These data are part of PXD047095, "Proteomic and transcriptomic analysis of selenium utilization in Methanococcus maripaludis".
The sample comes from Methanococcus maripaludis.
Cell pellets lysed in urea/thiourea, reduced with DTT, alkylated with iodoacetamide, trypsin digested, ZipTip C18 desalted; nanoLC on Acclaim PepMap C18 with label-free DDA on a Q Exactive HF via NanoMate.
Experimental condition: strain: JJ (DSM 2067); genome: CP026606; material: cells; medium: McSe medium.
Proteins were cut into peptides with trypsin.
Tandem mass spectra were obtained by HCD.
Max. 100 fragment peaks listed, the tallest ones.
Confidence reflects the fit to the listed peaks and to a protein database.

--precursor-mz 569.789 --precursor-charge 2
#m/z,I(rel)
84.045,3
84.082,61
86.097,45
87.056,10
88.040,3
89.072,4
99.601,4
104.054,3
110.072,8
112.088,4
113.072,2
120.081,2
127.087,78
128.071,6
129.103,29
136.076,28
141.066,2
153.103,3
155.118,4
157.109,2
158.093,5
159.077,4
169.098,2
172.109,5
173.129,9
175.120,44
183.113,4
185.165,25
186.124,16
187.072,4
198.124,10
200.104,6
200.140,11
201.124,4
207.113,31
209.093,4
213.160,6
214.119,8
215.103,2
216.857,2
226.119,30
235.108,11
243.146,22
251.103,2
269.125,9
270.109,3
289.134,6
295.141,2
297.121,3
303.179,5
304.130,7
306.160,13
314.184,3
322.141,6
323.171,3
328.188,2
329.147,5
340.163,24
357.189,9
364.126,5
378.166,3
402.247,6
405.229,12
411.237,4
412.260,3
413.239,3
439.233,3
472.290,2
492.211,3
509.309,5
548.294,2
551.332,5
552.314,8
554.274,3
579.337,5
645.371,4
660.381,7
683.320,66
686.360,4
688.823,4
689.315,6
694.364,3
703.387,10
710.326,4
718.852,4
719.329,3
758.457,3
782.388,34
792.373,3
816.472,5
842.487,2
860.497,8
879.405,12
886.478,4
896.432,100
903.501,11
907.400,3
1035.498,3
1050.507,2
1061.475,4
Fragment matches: immonium N 87.056; immonium D 88.040; immonium M 104.054; immonium R-NH3 112.088; immonium Y 136.076; y1-H2O 157.109; y1-NH3 158.093; y1 175.120; b2-NH3 226.119; b2 243.146; y2-NH3 289.134; y2 306.160; int. NVD 329.147; b3-NH3 340.163; b3 357.189; int. VDY 378.166; y3 405.229; b4-NH3 439.233; int. NVDY 492.211; y5 683.320; y6 782.388; y7-NH3 879.405; y7 896.432; y8-NH3 1050.507
Sequences that fit:
* AK[Carbamyl]NVDYVMR: 90%
Modified residues: carbamylation on K2
Chemical formula: C48H79N15O15S
Explained intensity: 42%
Cleavages seen: 6 of 8
Neutral mass: 1137.563 Da
Residues whose order the peaks leave open: A1-K2, D5-Y6